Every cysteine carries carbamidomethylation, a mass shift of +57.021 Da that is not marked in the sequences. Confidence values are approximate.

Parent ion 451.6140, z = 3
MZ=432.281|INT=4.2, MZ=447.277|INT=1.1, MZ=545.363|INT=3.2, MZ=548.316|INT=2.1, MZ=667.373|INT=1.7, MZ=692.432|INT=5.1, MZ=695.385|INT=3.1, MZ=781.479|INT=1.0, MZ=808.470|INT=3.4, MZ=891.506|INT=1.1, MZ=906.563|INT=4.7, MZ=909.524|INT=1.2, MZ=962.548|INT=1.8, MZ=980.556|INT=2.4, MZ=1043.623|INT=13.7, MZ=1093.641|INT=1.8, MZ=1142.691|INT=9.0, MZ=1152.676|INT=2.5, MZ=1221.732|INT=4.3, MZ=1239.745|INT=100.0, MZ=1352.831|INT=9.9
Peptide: IPVHK[+86.0368]FITALK
Est. probability: 0.90
Intensity explained: 93%
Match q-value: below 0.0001
Species: Mus musculus
Precursor neutral mass: 1351.820 Da
Residues the ladder does not order: T8-A9, L10-K11
Fragment assignments:
432.281 y4+
545.363 y5+
692.432 y6+
906.563 y7+
1043.623 y8+
1142.691 y9+
1239.745 y10+
808.470 b6+
1093.641 b9+
1221.732 y10-H2O+
1352.831 precursor+
548.316 internal PVHK[+86.0368]
695.385 internal PVHK[+86.0368]F

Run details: In terms of species, the sample is from Mus musculus. The sample: material: kidney. Digest: trypsin. The mass spectrometer was timsTOF Pro. These are deconvoluted peaks, so an ion of higher charge, the precursor included, can appear at its 1+ m/z.